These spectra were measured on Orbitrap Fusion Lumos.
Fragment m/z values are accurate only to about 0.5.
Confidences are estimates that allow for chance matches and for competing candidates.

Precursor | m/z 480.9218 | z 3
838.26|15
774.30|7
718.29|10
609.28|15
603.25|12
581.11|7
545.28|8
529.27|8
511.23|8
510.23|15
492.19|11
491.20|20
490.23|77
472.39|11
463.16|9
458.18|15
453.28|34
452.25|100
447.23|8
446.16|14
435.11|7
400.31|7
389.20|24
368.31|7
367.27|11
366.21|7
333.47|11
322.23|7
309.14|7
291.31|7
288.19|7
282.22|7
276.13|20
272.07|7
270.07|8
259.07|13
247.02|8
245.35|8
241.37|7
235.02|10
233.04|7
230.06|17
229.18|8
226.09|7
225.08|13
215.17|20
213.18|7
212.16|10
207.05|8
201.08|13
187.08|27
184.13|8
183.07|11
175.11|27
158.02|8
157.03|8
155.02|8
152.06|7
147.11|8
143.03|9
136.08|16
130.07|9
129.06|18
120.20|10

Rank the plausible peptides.
KM(+15.99)SFVNDLTITR
Confidence: firm

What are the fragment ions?
y1	175.11
y3	389.20
y4	490.23
y5	603.25
y6	718.29
b4	510.23
b5	609.28
b7	838.26
y1-H2O	157.03
y1-NH3	158.02
b2-NH3 or y2-NH3	259.07
y2 or b2	276.13
y4 isotope	491.20

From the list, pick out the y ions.
y1, y3, y4, y5 and y6.

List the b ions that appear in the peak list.
b4, b5 and b7.

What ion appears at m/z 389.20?
m/z 389.20 is y3: the last 3 residues (ITR), charge 1+.